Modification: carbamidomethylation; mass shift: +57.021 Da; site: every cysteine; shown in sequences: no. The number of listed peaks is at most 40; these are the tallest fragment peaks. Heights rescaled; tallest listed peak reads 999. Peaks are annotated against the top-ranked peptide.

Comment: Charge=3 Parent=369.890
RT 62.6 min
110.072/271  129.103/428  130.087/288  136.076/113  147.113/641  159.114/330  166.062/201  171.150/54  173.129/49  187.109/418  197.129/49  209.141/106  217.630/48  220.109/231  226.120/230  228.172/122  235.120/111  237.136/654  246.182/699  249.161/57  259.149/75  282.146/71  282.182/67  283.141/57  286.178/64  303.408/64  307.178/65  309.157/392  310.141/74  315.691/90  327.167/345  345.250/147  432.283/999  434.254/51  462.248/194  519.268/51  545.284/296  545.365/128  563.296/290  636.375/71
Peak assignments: 147.113 y1 +K, 246.182 y2 +V, 345.250 y3 +V, 173.129 y3(2+), 432.283 y4 +S, 545.365 y5 +L, 237.136 b2 +VH, 462.248 b4 +PQ, 563.296 b5 +T, 129.103 y1-18, 130.087 y1-17, 228.172 y2-18, 545.284 b5-18, 209.141 a2, 434.254 a4, 159.114 int. SV-28, 187.109 int. SV, 226.120 int. PQ, 235.120 int. HP, 286.178 int. SVV, 309.157 int. PQT-18, 327.167 int. PQT, 110.072 immonium H
Putative peptide: VHPQTLSVVK (prob. 0.99)
Modifications: none; Backbone bonds with an ion: 7 of 9; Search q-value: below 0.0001; Organism: Drosophila melanogaster; Measured neutral mass: 1106.648 Da; Order not shown by the fragments: V1-H2, P3-Q4

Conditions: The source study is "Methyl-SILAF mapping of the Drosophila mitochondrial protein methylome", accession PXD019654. The sample comes from Drosophila melanogaster. The peptides come from proteins digested with trypsin. Precursor fragmentation: HCD.